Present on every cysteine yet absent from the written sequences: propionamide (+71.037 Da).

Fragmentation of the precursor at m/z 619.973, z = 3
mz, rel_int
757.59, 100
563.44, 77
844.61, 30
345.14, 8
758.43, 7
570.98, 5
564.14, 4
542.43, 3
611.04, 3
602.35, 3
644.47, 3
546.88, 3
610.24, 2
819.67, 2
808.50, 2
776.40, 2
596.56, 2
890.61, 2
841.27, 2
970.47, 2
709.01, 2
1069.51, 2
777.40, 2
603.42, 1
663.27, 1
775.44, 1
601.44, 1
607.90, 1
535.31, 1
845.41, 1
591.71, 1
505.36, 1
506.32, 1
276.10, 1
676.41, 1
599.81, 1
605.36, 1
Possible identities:
1. AVCPEFGPPGRPDFAAR [90%]
Elemental formula: C83H124N24O23S
Calculated mass: 1856.8992 Da
Explained intensity: 80%
Bonds covered: 5 of 16
Annotated peaks: 542.43: y10 2+, 570.98: y11 2+, 644.47: y12 2+, 757.59: y14 2+, 844.61: y15 2+, 563.44: y15 3+, 345.14: b3

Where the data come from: Experimental condition: run type: fraction series; organism: Methanosaeta and Candidatus Velamenicoccus archaeovorus (enrichment culture); material: cells; medium: methanogenic medium with limonene as carbon source; fraction: gel slice 10. For digestion, trypsin was used. Fragment spectra were generated by CID and measured on LTQ Orbitrap Velos. Fragments were measured at unit resolution, so match them within 0.5 m/z.